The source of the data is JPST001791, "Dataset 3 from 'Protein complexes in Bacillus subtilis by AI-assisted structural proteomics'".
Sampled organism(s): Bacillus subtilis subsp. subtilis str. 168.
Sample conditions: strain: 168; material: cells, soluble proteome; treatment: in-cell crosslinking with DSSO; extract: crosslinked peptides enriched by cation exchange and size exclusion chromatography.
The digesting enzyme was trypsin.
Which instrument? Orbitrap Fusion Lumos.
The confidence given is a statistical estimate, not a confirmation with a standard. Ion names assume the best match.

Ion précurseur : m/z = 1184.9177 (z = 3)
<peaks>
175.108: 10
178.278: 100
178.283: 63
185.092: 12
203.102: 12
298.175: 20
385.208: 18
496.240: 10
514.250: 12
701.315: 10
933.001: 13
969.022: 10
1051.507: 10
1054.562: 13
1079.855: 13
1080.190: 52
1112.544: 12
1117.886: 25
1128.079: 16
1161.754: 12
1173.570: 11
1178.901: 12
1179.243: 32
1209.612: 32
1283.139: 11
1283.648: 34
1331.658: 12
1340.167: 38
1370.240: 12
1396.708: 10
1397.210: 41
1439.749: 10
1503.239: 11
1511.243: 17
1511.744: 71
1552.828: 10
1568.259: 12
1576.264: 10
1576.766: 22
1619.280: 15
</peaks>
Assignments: 933.001 is y18^2, 1054.562 is y21^2 +TAA, 1128.079 is y22^2 +M[Oxidation], 1209.612 is y23^2 +Y, 1283.139 is y24^2 +F, 1340.167 is y25^2 +N, 1396.708 is y26^2 +L, 1511.243 is y28^2 +N[Deamidated]N, 1619.280 is y30^2 +SE, 1079.855 is y30^3, 203.102 is b2 +TT, 1331.658 is y25-NH3^2, 185.092 is b2-H2O, 298.175 is b3-H2O, 385.208 is b4-H2O, 514.250 is b5-H2O, 175.108 is a2, 1178.901 is precursor-H2O^3, 1179.243 is precursor-NH3^3
First choice: TTISEN[Deamidated]NLNFYM[Oxidation]TAAAELLEDHDAVTVVAAAIK (tentative); else TTISENN[Deamidated]LNFYM[Oxidation]TAAAELLEDHDAVTVVAAAIK (doubtful)